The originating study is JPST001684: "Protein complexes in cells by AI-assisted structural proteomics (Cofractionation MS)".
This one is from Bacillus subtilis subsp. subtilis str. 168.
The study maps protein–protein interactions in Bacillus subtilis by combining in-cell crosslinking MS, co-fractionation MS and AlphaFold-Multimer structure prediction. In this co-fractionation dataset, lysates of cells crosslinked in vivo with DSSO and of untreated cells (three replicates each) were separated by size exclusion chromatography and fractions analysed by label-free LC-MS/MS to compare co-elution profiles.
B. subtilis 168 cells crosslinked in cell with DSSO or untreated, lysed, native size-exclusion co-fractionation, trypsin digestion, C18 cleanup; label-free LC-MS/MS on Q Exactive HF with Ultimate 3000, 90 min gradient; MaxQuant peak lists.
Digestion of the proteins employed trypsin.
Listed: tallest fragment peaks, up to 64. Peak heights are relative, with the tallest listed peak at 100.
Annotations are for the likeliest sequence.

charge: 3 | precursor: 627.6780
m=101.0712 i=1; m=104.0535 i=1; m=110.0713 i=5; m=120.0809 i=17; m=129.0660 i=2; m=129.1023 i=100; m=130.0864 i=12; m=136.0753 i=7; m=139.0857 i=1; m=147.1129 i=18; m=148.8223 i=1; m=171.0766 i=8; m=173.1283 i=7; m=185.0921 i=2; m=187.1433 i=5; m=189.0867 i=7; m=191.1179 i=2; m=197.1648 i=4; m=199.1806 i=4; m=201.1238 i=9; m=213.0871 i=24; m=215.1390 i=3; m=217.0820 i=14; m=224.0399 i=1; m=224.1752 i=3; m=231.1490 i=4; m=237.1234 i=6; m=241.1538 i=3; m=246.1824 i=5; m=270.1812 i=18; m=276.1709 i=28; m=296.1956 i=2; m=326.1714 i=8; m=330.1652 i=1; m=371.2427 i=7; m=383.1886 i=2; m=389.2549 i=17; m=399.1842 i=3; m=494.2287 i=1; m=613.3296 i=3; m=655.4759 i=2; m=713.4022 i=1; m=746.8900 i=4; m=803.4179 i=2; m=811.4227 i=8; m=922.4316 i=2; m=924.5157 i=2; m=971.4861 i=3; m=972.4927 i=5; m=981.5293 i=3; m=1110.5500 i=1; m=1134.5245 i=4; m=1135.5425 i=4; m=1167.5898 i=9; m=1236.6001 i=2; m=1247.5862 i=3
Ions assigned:
147.1129 → y1 +K
246.1824 → y2 +V
811.4227 → y7
924.5157 → y8 +I
981.5293 → y9 +G
1167.5898 → y11 +GE
746.8900 → y14(2+) +PDI
803.4179 → y15(2+) +L
276.1709 → b2 +FK
389.2549 → b3 +L
129.1023 → y1-H2O
130.0864 → y1-NH3
371.2427 → b3-H2O
326.1714 → internal LPD
110.0713 → H immonium
120.0809 → F immonium
Suggested sequence: FKLPDIGEGIHEGEIVK
Certainty: near certain, 99%
Also possible: none close
Calculated monoisotopic mass: 1880.0044 Da; From protein: Dihydrolipoyllysine-residue acetyltransferase component of pyruvate dehydrogenase complex (pdhC, P21883); Position in protein: 5-21; Specificity: one end was not made by the enzyme; Order not fixed by the main ion series: F1-K2, P4-I6, G7-E8, H11-I15